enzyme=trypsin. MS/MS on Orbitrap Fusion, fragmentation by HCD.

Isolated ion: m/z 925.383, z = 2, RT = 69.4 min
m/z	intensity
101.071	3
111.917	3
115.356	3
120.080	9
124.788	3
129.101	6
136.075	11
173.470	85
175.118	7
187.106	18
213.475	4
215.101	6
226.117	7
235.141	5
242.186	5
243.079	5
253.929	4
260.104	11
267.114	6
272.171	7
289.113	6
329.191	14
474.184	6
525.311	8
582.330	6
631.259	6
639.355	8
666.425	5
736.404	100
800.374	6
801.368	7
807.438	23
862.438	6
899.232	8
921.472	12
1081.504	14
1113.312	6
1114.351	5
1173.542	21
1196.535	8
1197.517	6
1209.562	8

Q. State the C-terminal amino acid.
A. Arginine, i.e. R.

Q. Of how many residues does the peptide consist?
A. Peptide length = 17 residues.

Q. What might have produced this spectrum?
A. VC(+57.02)C(+57.02)SFDC(+57.02)NAPGGPVGPR, probable, 90%

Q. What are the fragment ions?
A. y1 (175.118) | y2 (272.171) | y3 (329.191) | y5 (525.311) | y6 (582.330) | y7 (639.355) | y8 (736.404) | y9 (807.438) | y10 (921.472) | y11 (1081.504) | y12 (1196.535) | b2 (260.104) | b9 (1114.351) | internal APG (226.117) | imm. F (120.080)

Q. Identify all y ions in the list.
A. y1, y2, y3, y5, y6, y7, y8, y9, y10, y11 and y12.

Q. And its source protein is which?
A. Tryptophan 2,3-dioxygenase (TDO2, A0A498NRY6), residues 513 to 529.

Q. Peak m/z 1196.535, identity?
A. That peak, m/z 1196.535, is y12: the last 12 residues (DCNAPGGPVGPR), charge 1+.

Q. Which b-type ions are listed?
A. b2 and b9.